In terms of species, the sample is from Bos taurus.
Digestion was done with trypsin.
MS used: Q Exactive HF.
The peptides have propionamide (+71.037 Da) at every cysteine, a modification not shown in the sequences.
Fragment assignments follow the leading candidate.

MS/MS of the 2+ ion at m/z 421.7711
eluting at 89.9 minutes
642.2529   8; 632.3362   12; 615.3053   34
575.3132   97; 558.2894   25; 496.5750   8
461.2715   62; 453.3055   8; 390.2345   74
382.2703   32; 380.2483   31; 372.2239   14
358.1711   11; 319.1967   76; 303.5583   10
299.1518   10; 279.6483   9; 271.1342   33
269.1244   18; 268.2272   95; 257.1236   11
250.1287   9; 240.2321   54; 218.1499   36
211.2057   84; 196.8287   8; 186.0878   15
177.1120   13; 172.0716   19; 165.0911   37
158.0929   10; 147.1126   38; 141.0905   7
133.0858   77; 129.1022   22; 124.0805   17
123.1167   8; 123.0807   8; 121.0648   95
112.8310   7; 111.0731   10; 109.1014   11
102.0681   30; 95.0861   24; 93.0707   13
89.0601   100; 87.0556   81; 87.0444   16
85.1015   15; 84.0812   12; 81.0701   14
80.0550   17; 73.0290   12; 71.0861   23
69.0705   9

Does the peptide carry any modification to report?
Yes, it has myristoylation on the N-terminus.

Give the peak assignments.
  84.0812 imm(K-NH3)
  87.0556 imm(N)
  129.1022 y1-H2O+
  147.1126 y1+
  218.1499 y2+
  240.2321 a1+
  257.1236 int. NAA
  268.2272 b1+
  279.6483 y6-NH3++
  319.1967 y3+
  358.1711 int. NAAT
  372.2239 y4-H2O+
  382.2703 b2+
  390.2345 y4+
  453.3055 b3+
  461.2715 y5+
  558.2894 y6-NH3+
  575.3132 y6+

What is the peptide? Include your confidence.
(myr)-GNAATAK (prob. 0.90)

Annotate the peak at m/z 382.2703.
m/z 382.2703, ion b2+, the first 2 residues (GN), charge 1+.

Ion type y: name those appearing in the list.
y1, y2, y3, y4, y5 and y6.